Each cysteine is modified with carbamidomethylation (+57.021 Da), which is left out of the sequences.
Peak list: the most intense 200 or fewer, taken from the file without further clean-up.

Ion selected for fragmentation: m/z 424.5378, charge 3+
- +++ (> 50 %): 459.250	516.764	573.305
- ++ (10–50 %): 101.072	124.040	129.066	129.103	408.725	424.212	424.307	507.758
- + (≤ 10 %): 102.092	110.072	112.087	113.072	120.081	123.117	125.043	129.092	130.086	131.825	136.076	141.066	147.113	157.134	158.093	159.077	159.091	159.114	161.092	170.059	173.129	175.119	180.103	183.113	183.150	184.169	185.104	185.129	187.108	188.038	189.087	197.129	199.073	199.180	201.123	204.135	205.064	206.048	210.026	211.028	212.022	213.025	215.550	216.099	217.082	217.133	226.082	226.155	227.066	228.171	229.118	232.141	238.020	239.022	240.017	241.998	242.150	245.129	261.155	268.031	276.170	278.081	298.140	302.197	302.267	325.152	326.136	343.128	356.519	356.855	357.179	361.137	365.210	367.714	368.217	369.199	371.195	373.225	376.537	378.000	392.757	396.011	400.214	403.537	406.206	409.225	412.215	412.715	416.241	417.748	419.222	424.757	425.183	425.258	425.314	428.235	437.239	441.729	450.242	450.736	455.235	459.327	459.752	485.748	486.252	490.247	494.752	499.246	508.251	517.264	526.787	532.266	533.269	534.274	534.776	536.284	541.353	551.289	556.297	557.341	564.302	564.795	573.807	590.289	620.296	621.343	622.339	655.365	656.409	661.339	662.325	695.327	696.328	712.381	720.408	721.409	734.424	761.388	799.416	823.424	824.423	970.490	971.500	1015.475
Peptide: GM[Oxidation]PFKYYHGR - very likely, 90%
Mods: oxidation on M2
Chemical formula: C59H82N16O14S
Precursor error: -0.1 ppm
Intensity explained: 11%
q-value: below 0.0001
Precursor neutral mass: 1270.592 Da
Annotated peaks: 175.119 y1 +R; 232.141 y2 +G; 369.199 y3 +H; 185.104 y3^2+; 532.266 y4 +Y; 695.327 y5 +Y; 823.424 y6 +K; 412.215 y6^2+; 970.490 y7 +F; 485.748 y7^2+; 534.274 y8^2+ +P; 356.519 y8^3+; 205.064 b2 +GM[Oxidation]; 158.093 y1-NH3; 141.066 b2-CH4SO; 110.072 imm. H; 112.087 imm. R-NH3; 120.081 imm. F; 136.076 imm. Y; 356.855 y8^3+ iso1; 412.715 y6^2+ iso1; 486.252 y7^2+ iso1; 533.269 y4 iso1; 534.776 y8^2+ iso1; 696.328 y5 iso1; 824.423 y6 iso1; 971.500 y7 iso1

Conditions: The origin of the sample is Ectocarpus siliculosus. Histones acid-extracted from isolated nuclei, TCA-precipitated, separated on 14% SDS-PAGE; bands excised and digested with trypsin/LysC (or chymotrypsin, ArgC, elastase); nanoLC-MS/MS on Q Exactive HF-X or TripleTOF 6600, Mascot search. Experimental condition: strain: Ec32; material: histones from isolated nuclei; extract: acid-extracted histones, SDS-PAGE gel band, protease digest. Digestion protease: trypsin. Run on Q Exactive HF-X, fragmented with HCD.